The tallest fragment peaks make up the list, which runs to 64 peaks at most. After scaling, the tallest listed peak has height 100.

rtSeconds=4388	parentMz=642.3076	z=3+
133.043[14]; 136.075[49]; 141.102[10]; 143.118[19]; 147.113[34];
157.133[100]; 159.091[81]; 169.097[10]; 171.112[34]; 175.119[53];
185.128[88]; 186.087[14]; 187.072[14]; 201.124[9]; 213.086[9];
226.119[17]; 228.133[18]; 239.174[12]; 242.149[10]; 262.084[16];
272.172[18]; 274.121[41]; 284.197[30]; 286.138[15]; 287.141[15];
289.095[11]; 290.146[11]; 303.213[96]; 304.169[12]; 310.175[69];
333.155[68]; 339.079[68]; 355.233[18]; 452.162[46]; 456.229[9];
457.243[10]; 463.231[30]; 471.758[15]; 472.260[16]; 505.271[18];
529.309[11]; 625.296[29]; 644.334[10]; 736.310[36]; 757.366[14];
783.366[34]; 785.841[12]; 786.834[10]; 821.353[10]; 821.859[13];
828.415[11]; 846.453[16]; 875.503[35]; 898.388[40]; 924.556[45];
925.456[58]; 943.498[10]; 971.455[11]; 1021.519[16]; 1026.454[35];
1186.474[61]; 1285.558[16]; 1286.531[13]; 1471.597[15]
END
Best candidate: ALVAVGEVC[+57.0215]QDYDSDKR
Posterior probability: 0.99
Error: +0.7 ppm
Explained intensity: 43%
Precursor neutral mass: 1923.901 Da
Assigned peaks: 175.119 (y(1)) | 303.213 (y(2)) | 505.271 (y(4)) | 783.366 (y(6)) | 898.388 (y(7)) | 1026.454 (y(8)) | 1186.474 (y(9)) | 1285.558 (y(10)) | 1471.597 (y(12)) | 736.310 (y(12)++) | 785.841 (y(13)++) | 821.353 (y(14)++) | 185.128 (b(2)) | 284.197 (b(3)) | 355.233 (b(4)) | 157.133 (a(2)) | 228.133 (internal AVG) | 286.138 (internal VGE) | 133.043 (imm(C(cam))) | 136.075 (imm(Y)) | 821.859 (y(14)++ M+1)

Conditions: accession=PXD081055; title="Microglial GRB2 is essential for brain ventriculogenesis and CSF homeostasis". Sample from Mus musculus. Experimental condition: material: whole brain; genotype: microglia-specific Grb2 knockout (Cx3cr1-Cre Grb2 fl/fl); health: hydrocephalus. Digestion enzyme: trypsin. The spectra come from Q Exactive Plus, and fragmentation was by HCD.